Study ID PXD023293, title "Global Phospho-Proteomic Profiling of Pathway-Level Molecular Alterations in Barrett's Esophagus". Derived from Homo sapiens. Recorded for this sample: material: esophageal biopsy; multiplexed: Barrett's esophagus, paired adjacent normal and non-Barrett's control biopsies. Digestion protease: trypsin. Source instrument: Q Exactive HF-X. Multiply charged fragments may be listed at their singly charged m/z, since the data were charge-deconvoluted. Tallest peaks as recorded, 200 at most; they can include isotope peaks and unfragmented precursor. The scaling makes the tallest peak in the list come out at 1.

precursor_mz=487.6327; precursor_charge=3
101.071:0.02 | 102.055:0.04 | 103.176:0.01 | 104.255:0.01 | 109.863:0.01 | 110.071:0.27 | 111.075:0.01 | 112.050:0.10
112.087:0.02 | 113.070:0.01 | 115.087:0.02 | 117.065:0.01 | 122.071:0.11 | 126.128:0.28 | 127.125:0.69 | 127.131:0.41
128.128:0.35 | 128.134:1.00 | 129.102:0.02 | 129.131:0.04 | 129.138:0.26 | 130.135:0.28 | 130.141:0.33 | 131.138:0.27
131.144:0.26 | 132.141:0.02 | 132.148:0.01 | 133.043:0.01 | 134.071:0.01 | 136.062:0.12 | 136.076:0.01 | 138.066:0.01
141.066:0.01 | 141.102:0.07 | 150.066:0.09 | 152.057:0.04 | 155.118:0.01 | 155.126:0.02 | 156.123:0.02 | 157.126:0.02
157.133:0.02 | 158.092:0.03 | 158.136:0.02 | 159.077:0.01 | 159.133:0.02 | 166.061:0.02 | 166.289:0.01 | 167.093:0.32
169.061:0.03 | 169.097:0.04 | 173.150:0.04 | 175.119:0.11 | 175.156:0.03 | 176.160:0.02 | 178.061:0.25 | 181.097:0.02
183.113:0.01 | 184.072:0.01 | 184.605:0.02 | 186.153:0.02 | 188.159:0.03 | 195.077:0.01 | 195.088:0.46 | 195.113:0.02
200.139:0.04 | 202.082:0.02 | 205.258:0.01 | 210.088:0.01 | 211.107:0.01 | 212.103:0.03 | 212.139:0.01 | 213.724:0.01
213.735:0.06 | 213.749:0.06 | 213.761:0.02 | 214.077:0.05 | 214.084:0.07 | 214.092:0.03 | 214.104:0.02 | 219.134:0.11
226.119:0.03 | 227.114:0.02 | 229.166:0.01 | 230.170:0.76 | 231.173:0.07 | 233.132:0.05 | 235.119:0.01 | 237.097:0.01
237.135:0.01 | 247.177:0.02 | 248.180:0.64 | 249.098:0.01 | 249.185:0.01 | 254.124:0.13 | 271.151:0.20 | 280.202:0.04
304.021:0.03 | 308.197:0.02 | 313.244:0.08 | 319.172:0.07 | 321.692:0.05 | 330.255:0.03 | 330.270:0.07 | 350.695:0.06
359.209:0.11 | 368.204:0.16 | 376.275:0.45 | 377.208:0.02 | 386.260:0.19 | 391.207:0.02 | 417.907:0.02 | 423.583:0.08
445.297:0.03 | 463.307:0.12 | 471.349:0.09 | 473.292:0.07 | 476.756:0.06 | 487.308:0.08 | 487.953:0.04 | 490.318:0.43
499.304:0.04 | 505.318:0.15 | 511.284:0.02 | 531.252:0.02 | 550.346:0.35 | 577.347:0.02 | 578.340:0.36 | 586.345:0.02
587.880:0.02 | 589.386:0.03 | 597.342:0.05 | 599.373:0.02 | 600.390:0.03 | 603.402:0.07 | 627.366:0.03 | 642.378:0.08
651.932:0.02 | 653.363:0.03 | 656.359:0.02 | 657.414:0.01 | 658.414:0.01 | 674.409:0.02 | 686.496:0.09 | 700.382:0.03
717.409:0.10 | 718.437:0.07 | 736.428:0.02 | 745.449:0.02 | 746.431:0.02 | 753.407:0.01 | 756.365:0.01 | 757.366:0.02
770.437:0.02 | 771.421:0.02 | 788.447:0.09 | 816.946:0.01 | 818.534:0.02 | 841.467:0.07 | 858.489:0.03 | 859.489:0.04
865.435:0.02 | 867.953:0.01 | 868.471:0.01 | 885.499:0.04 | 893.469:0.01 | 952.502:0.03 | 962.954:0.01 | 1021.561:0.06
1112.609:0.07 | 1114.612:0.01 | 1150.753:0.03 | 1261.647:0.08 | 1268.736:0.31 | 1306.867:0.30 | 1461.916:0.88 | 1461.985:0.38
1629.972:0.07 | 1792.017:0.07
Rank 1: LK[+229.1629]EGSNINK[+229.1629]
Estimated probability: 65%
Precursor neutral mass: 1459.876 Da
Identified fragments: 102.055 = Imm-E, 126.128 = reporter, 127.125 = reporter, 127.131 = reporter, 128.128 = reporter, 128.134 = reporter, 129.131 = reporter, 129.138 = reporter, 130.135 = reporter, 130.141 = reporter, 131.138 = reporter, 131.144 = reporter, 132.141 = reporter 13C, 132.148 = reporter 13C, 230.170 = intact tag, 231.173 = intact tag 13C, 376.275 = y1, 471.349 = b2, 473.292 = y2-NH3, 490.318 = y2, 600.390 = b3, 603.402 = y3, 657.414 = b4, 674.409 = y8++, 841.467 = b6-NH3, 858.489 = b6